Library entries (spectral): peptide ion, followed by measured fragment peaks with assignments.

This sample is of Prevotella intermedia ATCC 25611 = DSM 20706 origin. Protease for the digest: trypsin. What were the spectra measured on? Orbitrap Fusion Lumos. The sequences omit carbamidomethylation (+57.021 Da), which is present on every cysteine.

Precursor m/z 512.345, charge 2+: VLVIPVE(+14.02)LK
pic 86.096 / 29 immonium L/I, pic 129.102 / 2 y1-H2O, pic 130.086 / 1 y1-NH3,
pic 147.113 / 3 y1, pic 169.134 / 4 int PV-CO, pic 185.165 / 100 a2,
pic 197.128 / 9 int PV, pic 211.144 / 1 int IP, pic 213.160 / 91 b2,
pic 229.155 / 1 int E(+14.02)L-CO, pic 257.150 / 1 int E(+14.02)L, pic 260.197 / 5 y2,
pic 267.207 / 4, pic 300.192 / 7 y5^2+, pic 310.213 / 2 int VIP,
pic 312.228 / 24 b3, pic 326.244 / 2 int LVI, pic 340.187 / 28 int PVE(+14.02),
pic 356.734 / 1 y6^2+, pic 371.230 / 1, pic 385.245 / 8 y3-H2O,
pic 397.318 / 1, pic 403.256 / 13 y3, pic 409.281 / 1 int VIPV,
pic 425.276 / 4, pic 439.256 / 2, pic 453.271 / 15 int IPVE(+14.02),
pic 471.282 / 2, pic 502.324 / 3 y4, pic 538.360 / 1,
pic 552.340 / 6, pic 566.355 / 3, pic 581.365 / 2 y5-H2O,
pic 599.377 / 93 y5, pic 665.423 / 4, pic 712.461 / 28 y6,
pic 811.529 / 37 y7, pic 812.532 / 37 y7 iso1, pic 924.612 / 5 y8,
pic 925.615 / 6
How sure: 90%

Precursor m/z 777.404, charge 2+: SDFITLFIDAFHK
pic 120.081 / 100 immonium F, pic 148.927 / 39, pic 169.097 / 9,
pic 173.128 / 10, pic 178.250 / 12, pic 187.144 / 9 int IT-CO,
pic 201.124 / 13, pic 203.066 / 11 b2, pic 215.139 / 10 int IT,
pic 233.165 / 19 int FI-CO, pic 235.107 / 8, pic 254.977 / 7,
pic 261.159 / 13 int FI, pic 266.161 / 20 y2-H2O, pic 284.172 / 35 y2,
pic 298.140 / 9, pic 350.135 / 62 b3, pic 362.209 / 9 int FIT,
pic 376.187 / 12 int DFI, pic 399.185 / 12, pic 417.213 / 8,
pic 431.242 / 19 y3, pic 477.232 / 8 int DFIT, pic 480.247 / 13,
pic 502.277 / 13 y4, pic 516.246 / 8, pic 546.257 / 13 b5-H2O,
pic 564.268 / 12 b5, pic 616.015 / 7, pic 617.305 / 16 y5,
pic 730.389 / 29 y6, pic 821.715 / 8, pic 877.458 / 48 y7,
pic 921.344 / 7, pic 945.479 / 9, pic 990.542 / 25 y8,
pic 1079.131 / 7, pic 1091.587 / 73 y9, pic 1204.677 / 16 y10,
pic 1530.045 / 7
How sure: 99%

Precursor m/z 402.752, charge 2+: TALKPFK
pic 74.060 / 21 a1, pic 84.044 / 4, pic 84.081 / 13 immonium K-NH3,
pic 86.096 / 13 immonium L/I, pic 101.071 / 11, pic 101.107 / 1 immonium K,
pic 127.087 / 4, pic 129.066 / 2, pic 129.102 / 53 y1-H2O,
pic 130.086 / 14 y1-NH3, pic 145.097 / 90 a2, pic 147.113 / 23 y1,
pic 155.082 / 2 b2-H2O, pic 157.134 / 6 int AL-CO, pic 173.092 / 36 b2,
pic 185.129 / 2 int AL, pic 217.134 / 13 int PF-CO, pic 226.155 / 2 int KP,
pic 242.187 / 7 int LK, pic 245.129 / 18 int PF, pic 254.150 / 2,
pic 263.139 / 4, pic 276.171 / 2 y2-H2O, pic 286.177 / 2 b3,
pic 294.182 / 13 y2, pic 304.166 / 1, pic 316.711 / 5 y5^2+,
pic 352.229 / 12 y6^2+, pic 355.214 / 3, pic 373.224 / 15 y3-H2O,
pic 391.235 / 100 y3, pic 393.748 / 3 p-H2O^2+, pic 469.282 / 1,
pic 501.319 / 7 y4-H2O, pic 511.326 / 1 b5, pic 519.330 / 20 y4,
pic 557.346 / 1, pic 614.403 / 2, pic 632.414 / 22 y5,
pic 703.451 / 11 y6
How sure: 99%

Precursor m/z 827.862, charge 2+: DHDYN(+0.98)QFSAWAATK
pic 110.071 / 9 immonium H, pic 129.102 / 13 y1-H2O, pic 130.065 / 7,
pic 130.086 / 8 y1-NH3, pic 147.113 / 16 y1, pic 159.092 / 28 immonium W,
pic 225.098 / 18 a2, pic 230.150 / 8 y2-H2O, pic 235.083 / 7 b2-H2O,
pic 236.067 / 15, pic 248.161 / 26 y2, pic 253.093 / 100 b2,
pic 258.124 / 6 int AW, pic 319.198 / 23 y3, pic 350.110 / 16 b3-H2O,
pic 368.121 / 53 b3, pic 390.235 / 22 y4, pic 503.189 / 6 a4,
pic 531.185 / 11 b4, pic 576.315 / 14 y5, pic 646.212 / 14 b5,
pic 647.352 / 8 y6, pic 734.384 / 11 y7, pic 770.349 / 5 y13^2+,
pic 770.849 / 6 y13^2+ iso1, pic 774.271 / 13 b6, pic 810.846 / 6,
pic 819.357 / 7, pic 881.453 / 10 y8, pic 921.339 / 9 b7,
pic 990.362 / 6 b8-H2O, pic 1008.372 / 5 b8, pic 1009.511 / 6 y9,
pic 1061.398 / 12 b9-H2O, pic 1079.409 / 15 b9, pic 1124.537 / 11 y10,
pic 1287.603 / 10 y11, pic 1288.606 / 11 y11 iso1, pic 1402.629 / 14 y12,
pic 1403.630 / 16 y12 iso1
How sure: 99%